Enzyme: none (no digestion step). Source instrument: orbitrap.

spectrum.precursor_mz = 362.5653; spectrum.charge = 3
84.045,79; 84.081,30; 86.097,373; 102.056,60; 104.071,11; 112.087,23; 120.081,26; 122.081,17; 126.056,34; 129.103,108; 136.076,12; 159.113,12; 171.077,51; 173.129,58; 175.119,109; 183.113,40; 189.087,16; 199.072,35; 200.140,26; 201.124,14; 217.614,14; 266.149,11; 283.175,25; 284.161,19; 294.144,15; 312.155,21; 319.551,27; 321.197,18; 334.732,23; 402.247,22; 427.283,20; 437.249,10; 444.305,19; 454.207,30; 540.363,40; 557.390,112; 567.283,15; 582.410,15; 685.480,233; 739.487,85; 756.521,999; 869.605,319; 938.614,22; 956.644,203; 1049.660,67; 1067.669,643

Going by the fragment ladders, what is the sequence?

Since the precursor at m/z 362.5653 has charge 3+, its neutral mass is 1084.674 Da.

y series, read from the C-terminus, starting from water plus a proton (19.018):
y1 175.119: +156.101 = R
y3 444.305: +269.186 = possibly L/I + R
y4 557.390: +113.085 = L/I
y5 685.480: +128.090 = K
y6 756.521: +71.041 = A
y7 869.605: +113.084 = L/I
y8 956.644: +87.039 = S
Step from the last y ion to MH+: 129.04 = E

What the steps support is ESLAKL[269.186 Da]R; they leave the rest open. Read L as L or I.

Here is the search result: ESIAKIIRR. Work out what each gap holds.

Gap 269.186 -> IR (269.185)
The peptide's calculated mass is 1084.672 Da.

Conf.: very high, 99%
Marked peaks: 84.045 -> immonium E-H2O, 84.081 -> immonium K-NH3, 86.097 -> immonium L/I, 102.056 -> a1, 112.087 -> immonium R-NH3, 173.129 -> internal-SI-CO, 175.119 -> y1, 183.113 -> internal-SI-H2O, 189.087 -> a2, 199.072 -> b2-H2O, 200.140 -> internal-AK, 201.124 -> internal-SI, 312.155 -> b3-H2O, 319.551 -> y8^3, 334.732 -> y5-NH3^2, 427.283 -> y3-NH3, 444.305 -> y3, 540.363 -> y4-NH3, 557.390 -> y4, 685.480 -> y5, 739.487 -> y6-NH3, 756.521 -> y6, 869.605 -> y7, 956.644 -> y8